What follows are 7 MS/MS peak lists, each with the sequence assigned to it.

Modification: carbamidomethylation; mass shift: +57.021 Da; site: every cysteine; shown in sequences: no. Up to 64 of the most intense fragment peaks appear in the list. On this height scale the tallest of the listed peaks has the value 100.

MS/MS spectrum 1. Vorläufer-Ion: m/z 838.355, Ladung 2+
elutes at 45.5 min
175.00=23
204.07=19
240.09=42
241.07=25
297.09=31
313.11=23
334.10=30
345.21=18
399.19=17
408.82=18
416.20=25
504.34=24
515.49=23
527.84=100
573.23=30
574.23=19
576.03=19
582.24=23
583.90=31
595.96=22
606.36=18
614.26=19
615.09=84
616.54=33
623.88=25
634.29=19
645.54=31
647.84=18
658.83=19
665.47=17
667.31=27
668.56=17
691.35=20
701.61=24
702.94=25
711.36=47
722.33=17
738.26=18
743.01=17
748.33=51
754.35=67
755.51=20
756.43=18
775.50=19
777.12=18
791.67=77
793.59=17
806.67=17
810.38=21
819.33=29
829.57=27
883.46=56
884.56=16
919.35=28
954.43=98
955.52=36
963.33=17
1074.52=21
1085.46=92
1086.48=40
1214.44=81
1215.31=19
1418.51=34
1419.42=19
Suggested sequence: EQGFEMAESYGNASR (prob. 99%)
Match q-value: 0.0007
Fragment ions:
175.00=23 = y1
204.07=19 = ?
240.09=42 = b2-H2O
241.07=25 = ?
297.09=31 = b3-H2O
313.11=23 = ?
334.10=30 = ?
345.21=18 = ?
399.19=17 = ?
408.82=18 = ?
416.20=25 = ?
504.34=24 = y5
515.49=23 = ?
527.84=100 = ?
573.23=30 = b5-H2O
574.23=19 = ?
576.03=19 = ?
582.24=23 = ?
583.90=31 = ?
595.96=22 = ?
606.36=18 = ?
614.26=19 = ?
615.09=84 = ?
616.54=33 = ?
623.88=25 = ?
634.29=19 = ?
645.54=31 = ?
647.84=18 = ?
658.83=19 = ?
665.47=17 = ?
667.31=27 = y6
668.56=17 = ?
691.35=20 = ?
701.61=24 = ?
702.94=25 = ?
711.36=47 = ?
722.33=17 = b6
738.26=18 = ?
743.01=17 = ?
748.33=51 = ?
754.35=67 = y7
755.51=20 = y7 isotope
756.43=18 = ?
775.50=19 = ?
777.12=18 = ?
791.67=77 = ?
793.59=17 = ?
806.67=17 = ?
810.38=21 = ?
819.33=29 = ?
829.57=27 = precursor-H2O++
883.46=56 = y8
884.56=16 = y8 isotope
919.35=28 = ?
954.43=98 = y9
955.52=36 = y9 isotope
963.33=17 = ?
1074.52=21 = ?
1085.46=92 = y10
1086.48=40 = y10 isotope
1214.44=81 = y11
1215.31=19 = y11 isotope
1418.51=34 = y13
1419.42=19 = y13 isotope

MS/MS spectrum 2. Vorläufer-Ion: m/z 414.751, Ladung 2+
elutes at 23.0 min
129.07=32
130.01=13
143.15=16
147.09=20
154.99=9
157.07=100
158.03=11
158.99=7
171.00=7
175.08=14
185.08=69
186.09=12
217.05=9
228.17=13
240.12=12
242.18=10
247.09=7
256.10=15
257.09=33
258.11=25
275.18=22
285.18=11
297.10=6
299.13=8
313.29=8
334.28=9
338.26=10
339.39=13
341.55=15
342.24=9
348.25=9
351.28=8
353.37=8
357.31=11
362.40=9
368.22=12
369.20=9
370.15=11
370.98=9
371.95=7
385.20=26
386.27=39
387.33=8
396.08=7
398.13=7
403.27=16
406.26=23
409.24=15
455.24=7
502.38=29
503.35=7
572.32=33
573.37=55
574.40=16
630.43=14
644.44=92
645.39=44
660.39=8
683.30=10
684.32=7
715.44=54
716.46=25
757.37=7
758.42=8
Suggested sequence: LAAAVQQK (prob. 99%)
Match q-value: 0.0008
Fragment ions:
129.07=32 = y1-H2O
130.01=13 = ?
143.15=16 = ?
147.09=20 = y1
154.99=9 = ?
157.07=100 = a2
158.03=11 = ?
158.99=7 = ?
171.00=7 = ?
175.08=14 = ?
185.08=69 = b2
186.09=12 = ?
217.05=9 = ?
228.17=13 = a3
240.12=12 = ?
242.18=10 = ?
247.09=7 = ?
256.10=15 = b3
257.09=33 = y2-H2O
258.11=25 = ?
275.18=22 = y2
285.18=11 = ?
297.10=6 = ?
299.13=8 = ?
313.29=8 = ?
334.28=9 = ?
338.26=10 = ?
339.39=13 = ?
341.55=15 = ?
342.24=9 = ?
348.25=9 = ?
351.28=8 = ?
353.37=8 = ?
357.31=11 = ?
362.40=9 = ?
368.22=12 = ?
369.20=9 = ?
370.15=11 = ?
370.98=9 = ?
371.95=7 = ?
385.20=26 = y3-H2O
386.27=39 = y3-NH3
387.33=8 = y3-NH3 isotope
396.08=7 = ?
398.13=7 = ?
403.27=16 = y3
406.26=23 = ?
409.24=15 = ?
455.24=7 = ?
502.38=29 = y4
503.35=7 = y4 isotope
572.32=33 = ?
573.37=55 = y5
574.40=16 = y5 isotope
630.43=14 = ?
644.44=92 = y6
645.39=44 = y6 isotope
660.39=8 = ?
683.30=10 = ?
684.32=7 = ?
715.44=54 = y7
716.46=25 = y7 isotope
757.37=7 = ?
758.42=8 = ?

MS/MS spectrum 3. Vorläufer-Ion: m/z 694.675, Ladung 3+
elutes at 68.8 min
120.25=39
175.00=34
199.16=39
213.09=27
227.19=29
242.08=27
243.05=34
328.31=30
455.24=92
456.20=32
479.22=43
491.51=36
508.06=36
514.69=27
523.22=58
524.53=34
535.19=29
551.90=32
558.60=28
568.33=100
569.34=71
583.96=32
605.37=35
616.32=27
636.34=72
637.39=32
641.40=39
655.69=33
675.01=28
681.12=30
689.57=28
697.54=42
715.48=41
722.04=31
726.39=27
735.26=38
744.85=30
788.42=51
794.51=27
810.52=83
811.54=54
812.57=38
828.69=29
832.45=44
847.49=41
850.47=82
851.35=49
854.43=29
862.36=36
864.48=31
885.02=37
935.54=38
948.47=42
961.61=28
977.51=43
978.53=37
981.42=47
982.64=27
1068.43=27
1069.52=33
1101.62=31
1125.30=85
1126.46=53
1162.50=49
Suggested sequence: RLNAIQNFGSMDVLCTDK (prob. 99%)
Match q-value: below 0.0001
Fragment ions:
120.25=39 = immonium F
175.00=34 = ?
199.16=39 = ?
213.09=27 = ?
227.19=29 = ?
242.08=27 = ?
243.05=34 = ?
328.31=30 = ?
455.24=92 = b4
456.20=32 = b4 isotope
479.22=43 = b8++
491.51=36 = ?
508.06=36 = b9++
514.69=27 = ?
523.22=58 = y4
524.53=34 = ?
535.19=29 = y9++
551.90=32 = ?
558.60=28 = ?
568.33=100 = b5
569.34=71 = ?
583.96=32 = ?
605.37=35 = ?
616.32=27 = ?
636.34=72 = y5
637.39=32 = y5 isotope
641.40=39 = ?
655.69=33 = ?
675.01=28 = ?
681.12=30 = ?
689.57=28 = ?
697.54=42 = ?
715.48=41 = ?
722.04=31 = ?
726.39=27 = ?
735.26=38 = y6
744.85=30 = ?
788.42=51 = ?
794.51=27 = ?
810.52=83 = b7
811.54=54 = b7 isotope
812.57=38 = ?
828.69=29 = ?
832.45=44 = ?
847.49=41 = ?
850.47=82 = y7
851.35=49 = y7 isotope
854.43=29 = ?
862.36=36 = ?
864.48=31 = ?
885.02=37 = ?
935.54=38 = ?
948.47=42 = ?
961.61=28 = ?
977.51=43 = ?
978.53=37 = ?
981.42=47 = y8
982.64=27 = ?
1068.43=27 = y9
1069.52=33 = ?
1101.62=31 = b10
1125.30=85 = ?
1126.46=53 = ?
1162.50=49 = ?

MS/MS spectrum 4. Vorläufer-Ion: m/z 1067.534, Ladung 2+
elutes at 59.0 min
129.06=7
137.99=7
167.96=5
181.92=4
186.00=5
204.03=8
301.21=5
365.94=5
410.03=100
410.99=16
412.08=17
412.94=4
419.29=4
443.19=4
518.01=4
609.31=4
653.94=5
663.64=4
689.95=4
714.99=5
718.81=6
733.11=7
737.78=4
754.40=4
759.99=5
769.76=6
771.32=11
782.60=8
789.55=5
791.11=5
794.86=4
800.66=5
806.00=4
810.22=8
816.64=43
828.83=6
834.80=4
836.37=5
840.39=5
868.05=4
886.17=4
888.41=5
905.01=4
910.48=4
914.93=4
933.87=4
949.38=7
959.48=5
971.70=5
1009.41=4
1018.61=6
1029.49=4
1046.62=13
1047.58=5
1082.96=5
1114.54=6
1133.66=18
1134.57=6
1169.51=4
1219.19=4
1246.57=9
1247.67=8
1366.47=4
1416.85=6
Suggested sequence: EAGACGTAAVISPIGGIQYNGK (prob. 90%)
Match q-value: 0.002
Fragment ions:
129.06=7 = y1-H2O
137.99=7 = ?
167.96=5 = ?
181.92=4 = ?
186.00=5 = ?
204.03=8 = y2
301.21=5 = ?
365.94=5 = ?
410.03=100 = ?
410.99=16 = ?
412.08=17 = ?
412.94=4 = ?
419.29=4 = ?
443.19=4 = ?
518.01=4 = ?
609.31=4 = y5
653.94=5 = ?
663.64=4 = ?
689.95=4 = ?
714.99=5 = ?
718.81=6 = ?
733.11=7 = ?
737.78=4 = ?
754.40=4 = ?
759.99=5 = ?
769.76=6 = ?
771.32=11 = b9-H2O
782.60=8 = ?
789.55=5 = ?
791.11=5 = ?
794.86=4 = ?
800.66=5 = ?
806.00=4 = ?
810.22=8 = ?
816.64=43 = ?
828.83=6 = ?
834.80=4 = ?
836.37=5 = y8
840.39=5 = ?
868.05=4 = ?
886.17=4 = ?
888.41=5 = b10
905.01=4 = ?
910.48=4 = ?
914.93=4 = ?
933.87=4 = ?
949.38=7 = y9
959.48=5 = ?
971.70=5 = ?
1009.41=4 = ?
1018.61=6 = ?
1029.49=4 = y10-NH3
1046.62=13 = y10
1047.58=5 = y10 isotope
1082.96=5 = ?
1114.54=6 = ?
1133.66=18 = y11
1134.57=6 = y11 isotope
1169.51=4 = ?
1219.19=4 = ?
1246.57=9 = y12
1247.67=8 = y12 isotope
1366.47=4 = ?
1416.85=6 = y14

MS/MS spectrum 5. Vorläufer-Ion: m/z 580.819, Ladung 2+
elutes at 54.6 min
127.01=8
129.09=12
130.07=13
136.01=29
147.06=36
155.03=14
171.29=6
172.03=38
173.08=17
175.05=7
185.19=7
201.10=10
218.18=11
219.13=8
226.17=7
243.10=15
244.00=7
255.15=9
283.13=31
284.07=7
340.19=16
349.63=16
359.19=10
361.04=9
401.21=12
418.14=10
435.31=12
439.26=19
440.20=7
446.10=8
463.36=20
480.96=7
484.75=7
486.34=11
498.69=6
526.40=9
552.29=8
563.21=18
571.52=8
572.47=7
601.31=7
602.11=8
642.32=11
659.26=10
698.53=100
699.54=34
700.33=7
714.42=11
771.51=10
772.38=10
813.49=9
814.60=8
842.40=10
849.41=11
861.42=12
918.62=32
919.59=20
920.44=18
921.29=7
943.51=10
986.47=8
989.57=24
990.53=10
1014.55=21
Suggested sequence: GNAGYPLEVIK (prob. 99%)
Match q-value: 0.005
Fragment ions:
127.01=8 = ?
129.09=12 = y1-H2O
130.07=13 = y1-NH3
136.01=29 = immonium Y
147.06=36 = y1
155.03=14 = b2-NH3
171.29=6 = ?
172.03=38 = b2
173.08=17 = ?
175.05=7 = ?
185.19=7 = ?
201.10=10 = ?
218.18=11 = ?
219.13=8 = ?
226.17=7 = b3-NH3
243.10=15 = b3
244.00=7 = ?
255.15=9 = ?
283.13=31 = b4-NH3
284.07=7 = ?
340.19=16 = ?
349.63=16 = y6++
359.19=10 = y3
361.04=9 = ?
401.21=12 = ?
418.14=10 = ?
435.31=12 = ?
439.26=19 = ?
440.20=7 = ?
446.10=8 = b5-NH3
463.36=20 = b5
480.96=7 = ?
484.75=7 = ?
486.34=11 = ?
498.69=6 = ?
526.40=9 = ?
552.29=8 = y10++
563.21=18 = ?
571.52=8 = ?
572.47=7 = ?
601.31=7 = y5
602.11=8 = ?
642.32=11 = ?
659.26=10 = ?
698.53=100 = y6
699.54=34 = y6 isotope
700.33=7 = ?
714.42=11 = ?
771.51=10 = ?
772.38=10 = ?
813.49=9 = ?
814.60=8 = ?
842.40=10 = ?
849.41=11 = ?
861.42=12 = y7
918.62=32 = y8
919.59=20 = y8 isotope
920.44=18 = ?
921.29=7 = ?
943.51=10 = ?
986.47=8 = ?
989.57=24 = y9
990.53=10 = y9 isotope
1014.55=21 = b10

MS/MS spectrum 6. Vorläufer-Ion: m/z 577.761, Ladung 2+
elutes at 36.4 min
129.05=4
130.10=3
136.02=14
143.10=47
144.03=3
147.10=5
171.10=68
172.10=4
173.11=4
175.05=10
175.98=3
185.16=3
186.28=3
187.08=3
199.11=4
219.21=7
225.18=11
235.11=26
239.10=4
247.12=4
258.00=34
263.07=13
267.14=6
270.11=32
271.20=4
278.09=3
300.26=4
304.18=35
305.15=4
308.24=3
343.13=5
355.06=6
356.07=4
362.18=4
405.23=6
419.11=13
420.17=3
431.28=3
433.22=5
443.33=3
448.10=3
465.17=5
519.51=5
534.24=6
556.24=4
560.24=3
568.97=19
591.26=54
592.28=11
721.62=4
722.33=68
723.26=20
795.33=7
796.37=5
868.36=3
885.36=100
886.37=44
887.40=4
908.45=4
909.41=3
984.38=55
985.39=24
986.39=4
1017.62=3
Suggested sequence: AVVYMGDDER (prob. 99%)
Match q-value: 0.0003
Fragment ions:
129.05=4 = ?
130.10=3 = ?
136.02=14 = immonium Y
143.10=47 = a2
144.03=3 = ?
147.10=5 = ?
171.10=68 = b2
172.10=4 = ?
173.11=4 = ?
175.05=10 = y1
175.98=3 = ?
185.16=3 = ?
186.28=3 = ?
187.08=3 = ?
199.11=4 = ?
219.21=7 = ?
225.18=11 = ?
235.11=26 = ?
239.10=4 = ?
247.12=4 = ?
258.00=34 = ?
263.07=13 = ?
267.14=6 = ?
270.11=32 = b3
271.20=4 = ?
278.09=3 = ?
300.26=4 = ?
304.18=35 = y2
305.15=4 = ?
308.24=3 = ?
343.13=5 = ?
355.06=6 = ?
356.07=4 = ?
362.18=4 = ?
405.23=6 = a4
419.11=13 = y3
420.17=3 = y3 isotope
431.28=3 = ?
433.22=5 = b4
443.33=3 = ?
448.10=3 = ?
465.17=5 = ?
519.51=5 = ?
534.24=6 = y4
556.24=4 = ?
560.24=3 = ?
568.97=19 = precursor-H2O++
591.26=54 = y5
592.28=11 = y5 isotope
721.62=4 = ?
722.33=68 = y6
723.26=20 = y6 isotope
795.33=7 = ?
796.37=5 = ?
868.36=3 = y7-NH3
885.36=100 = y7
886.37=44 = y7 isotope
887.40=4 = ?
908.45=4 = ?
909.41=3 = ?
984.38=55 = y8
985.39=24 = y8 isotope
986.39=4 = ?
1017.62=3 = ?

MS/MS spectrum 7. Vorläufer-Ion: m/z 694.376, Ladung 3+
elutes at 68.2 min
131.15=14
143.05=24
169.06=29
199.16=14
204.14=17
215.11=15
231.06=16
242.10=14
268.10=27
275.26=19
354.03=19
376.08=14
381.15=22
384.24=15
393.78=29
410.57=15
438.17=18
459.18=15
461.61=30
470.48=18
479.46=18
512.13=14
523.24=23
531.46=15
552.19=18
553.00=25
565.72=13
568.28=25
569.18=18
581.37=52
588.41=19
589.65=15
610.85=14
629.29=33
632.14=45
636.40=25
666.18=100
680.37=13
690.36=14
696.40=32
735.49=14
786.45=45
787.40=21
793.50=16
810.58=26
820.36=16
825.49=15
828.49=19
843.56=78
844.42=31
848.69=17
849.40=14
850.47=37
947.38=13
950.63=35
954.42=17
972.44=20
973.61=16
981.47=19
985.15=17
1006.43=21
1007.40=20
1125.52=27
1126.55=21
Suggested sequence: GLPVAIEAVSATEGPTEAIAGK (prob. 99%)
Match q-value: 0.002
Fragment ions:
131.15=14 = ?
143.05=24 = a2
169.06=29 = ?
199.16=14 = ?
204.14=17 = y2
215.11=15 = ?
231.06=16 = ?
242.10=14 = ?
268.10=27 = b3
275.26=19 = y3
354.03=19 = ?
376.08=14 = ?
381.15=22 = ?
384.24=15 = ?
393.78=29 = y8++
410.57=15 = ?
438.17=18 = b5
459.18=15 = y5
461.61=30 = ?
470.48=18 = ?
479.46=18 = ?
512.13=14 = ?
523.24=23 = ?
531.46=15 = ?
552.19=18 = ?
553.00=25 = ?
565.72=13 = ?
568.28=25 = ?
569.18=18 = ?
581.37=52 = ?
588.41=19 = y6
589.65=15 = ?
610.85=14 = b13-H2O++
629.29=33 = ?
632.14=45 = ?
636.40=25 = ?
666.18=100 = y14++
680.37=13 = b7
690.36=14 = ?
696.40=32 = ?
735.49=14 = ?
786.45=45 = y8
787.40=21 = y8 isotope
793.50=16 = ?
810.58=26 = ?
820.36=16 = ?
825.49=15 = y9-H2O
828.49=19 = ?
843.56=78 = y9
844.42=31 = y9 isotope
848.69=17 = ?
849.40=14 = ?
850.47=37 = b9
947.38=13 = ?
950.63=35 = ?
954.42=17 = y10-H2O
972.44=20 = y10
973.61=16 = y10 isotope
981.47=19 = ?
985.15=17 = ?
1006.43=21 = ?
1007.40=20 = ?
1125.52=27 = ?
1126.55=21 = ?

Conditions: Protein cleavage by trypsin. The mass spectrometer used was Orbitrap Fusion, with HCD as the fragmentation method. MS2 resolution: low (0.5 m/z tolerance).